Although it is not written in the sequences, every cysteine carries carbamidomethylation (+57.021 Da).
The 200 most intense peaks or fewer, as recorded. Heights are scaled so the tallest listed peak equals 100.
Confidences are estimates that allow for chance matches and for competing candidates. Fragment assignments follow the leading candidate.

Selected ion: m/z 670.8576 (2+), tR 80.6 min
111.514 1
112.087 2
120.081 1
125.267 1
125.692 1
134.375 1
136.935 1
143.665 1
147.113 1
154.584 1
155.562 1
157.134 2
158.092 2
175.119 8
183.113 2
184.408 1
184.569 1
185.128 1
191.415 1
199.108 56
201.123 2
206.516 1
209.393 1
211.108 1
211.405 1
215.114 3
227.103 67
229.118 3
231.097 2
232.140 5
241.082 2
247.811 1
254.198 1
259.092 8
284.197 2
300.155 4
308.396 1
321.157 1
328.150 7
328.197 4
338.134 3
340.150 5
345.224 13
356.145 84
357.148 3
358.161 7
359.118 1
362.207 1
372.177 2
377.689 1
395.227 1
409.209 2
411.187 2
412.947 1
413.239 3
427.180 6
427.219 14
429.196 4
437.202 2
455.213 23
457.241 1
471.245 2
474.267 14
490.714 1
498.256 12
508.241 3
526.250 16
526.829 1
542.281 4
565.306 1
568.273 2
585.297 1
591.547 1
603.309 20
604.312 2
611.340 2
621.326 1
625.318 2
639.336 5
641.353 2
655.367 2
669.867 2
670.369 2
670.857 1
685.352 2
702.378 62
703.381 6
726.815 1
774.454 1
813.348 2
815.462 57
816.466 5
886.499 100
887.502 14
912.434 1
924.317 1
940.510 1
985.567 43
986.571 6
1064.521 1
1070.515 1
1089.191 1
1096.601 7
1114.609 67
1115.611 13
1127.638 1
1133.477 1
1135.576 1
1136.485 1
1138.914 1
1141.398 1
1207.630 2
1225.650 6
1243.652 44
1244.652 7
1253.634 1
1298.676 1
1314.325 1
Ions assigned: y1 (175.119); y2 (232.140); y3 (345.224); y4 (474.267); y5 (603.309); y6 (702.378); y7 (815.462); y8 (886.499); y9 (985.567); y10 (1114.609); y11 (1243.652); b2 (227.103); b3 (356.145); b4 (455.213); b5 (526.250); b6 (639.336); y1-NH3 (158.092); y2-NH3 (215.114); y3-NH3 (328.197); y4-NH3 (457.241); y5-H2O (585.297); y6-NH3 (685.352); y10-H2O (1096.601); y11-H2O (1225.650); b3-H2O (338.134); b4-H2O (437.202); b5-H2O (508.241); b6-H2O (621.326); a2 (199.108); a3 (328.150); a4 (427.219); a5 (498.256); a6 (611.340); precursor²⁺ (670.857); int(AI-CO) (157.134); int(AI) (185.128); int(EV-CO) (201.123); int(EV-H2O) (211.108); int(EV) (229.118); int(EE-CO) (231.097); int(EE-H2O) (241.082); int(EE) (259.092); int(VAI) (284.197); int(EVA) (300.155); int(EEV-H2O) (340.150); int(EEV) (358.161); int(EEL) (372.177); int(EVAI) (413.239); int(EEVA) (429.196); int(IVEE) (471.245); imm. R-NH3 (112.087); b3 iso1 (357.148); y5 iso1 (604.312); y6 iso1 (703.381); y7 iso1 (816.466); y8 iso1 (887.502); y9 iso1 (986.571); y10 iso1 (1115.611); y11 iso1 (1244.652)
Likeliest peptide: PEEVAIVEELGR - 99%
Explained intensity: 92% | Bond coverage: 11 of 11 | Source protein: Pro-glucagon (GCG, P01275) | Precursor neutral mass: 1339.701 Da | Residues the ladder does not order: none

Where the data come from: The sample analysed here came from Homo sapiens. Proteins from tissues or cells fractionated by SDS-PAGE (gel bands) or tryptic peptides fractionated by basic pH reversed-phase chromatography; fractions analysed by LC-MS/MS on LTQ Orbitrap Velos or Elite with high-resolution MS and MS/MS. Sample details: clinical group: histologically normal; time: adult; material: pancreas; extract: basic reversed-phase peptide fractionation; method: basic reversed-phase fractionation, LTQ Orbitrap Elite; fraction: 02. The spectra were recorded with HCD fragmentation.